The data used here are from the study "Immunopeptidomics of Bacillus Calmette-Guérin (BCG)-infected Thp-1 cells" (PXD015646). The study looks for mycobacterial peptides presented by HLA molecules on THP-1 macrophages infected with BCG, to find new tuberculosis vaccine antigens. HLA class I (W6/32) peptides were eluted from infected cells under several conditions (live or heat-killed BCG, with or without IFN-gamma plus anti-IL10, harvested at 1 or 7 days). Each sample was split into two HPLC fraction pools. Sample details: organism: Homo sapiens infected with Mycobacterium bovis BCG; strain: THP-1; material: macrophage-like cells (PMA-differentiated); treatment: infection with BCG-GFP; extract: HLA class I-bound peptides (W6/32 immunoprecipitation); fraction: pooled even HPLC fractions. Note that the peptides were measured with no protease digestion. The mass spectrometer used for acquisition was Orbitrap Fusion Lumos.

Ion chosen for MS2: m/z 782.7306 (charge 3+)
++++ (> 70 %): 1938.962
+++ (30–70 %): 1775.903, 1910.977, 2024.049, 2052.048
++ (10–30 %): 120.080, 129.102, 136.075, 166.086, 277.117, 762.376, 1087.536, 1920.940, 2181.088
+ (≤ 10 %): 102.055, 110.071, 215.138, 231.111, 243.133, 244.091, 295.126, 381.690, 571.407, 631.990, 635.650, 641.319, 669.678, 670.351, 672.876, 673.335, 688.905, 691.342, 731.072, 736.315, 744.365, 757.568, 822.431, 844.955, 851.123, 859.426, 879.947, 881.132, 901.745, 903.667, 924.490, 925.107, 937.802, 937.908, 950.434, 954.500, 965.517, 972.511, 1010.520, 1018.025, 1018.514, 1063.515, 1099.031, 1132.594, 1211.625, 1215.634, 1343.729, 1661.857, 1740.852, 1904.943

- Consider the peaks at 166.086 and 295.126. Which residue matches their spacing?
  They sit 129.040 apart, and that matches glutamate (E) (residue mass 129.043).

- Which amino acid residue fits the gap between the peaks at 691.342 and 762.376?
  It works out to 71.034, which fits alanine (A) (residue mass 71.037).

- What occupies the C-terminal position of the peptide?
  Phenylalanine, F.

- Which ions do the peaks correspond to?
  166.086 is y1 | 295.126 is y2 | 243.133 is b2 | 691.342 is b5 | 762.376 is b6 | 381.690 is b6++ | 859.426 is b7 | 972.511 is b8 | 1087.536 is b9 | 1215.634 is b10 | 1343.729 is b11 | 1661.857 is b14 | 1775.903 is b15 | 1938.962 is b16 | 2052.048 is b17 | 2181.088 is b18 | 277.117 is y2-H2O | 744.365 is b6-H2O | 954.500 is b8-H2O | 822.431 is b14-H2O++ | 879.947 is b15-NH3++ | 1920.940 is b16-H2O | 102.055 is a1 | 215.138 is a2 | 1910.977 is a16 | 2024.049 is a17 | 120.080 is imm. F | 136.075 is imm. Y

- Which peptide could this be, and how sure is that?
  ELYREAPIDKKGNFNYIEF (prob. 99%)

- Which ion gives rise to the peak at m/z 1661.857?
  At m/z 1661.857: b14, corresponding to the first 14 residues (ELYREAPIDKKGNF), charge 1+.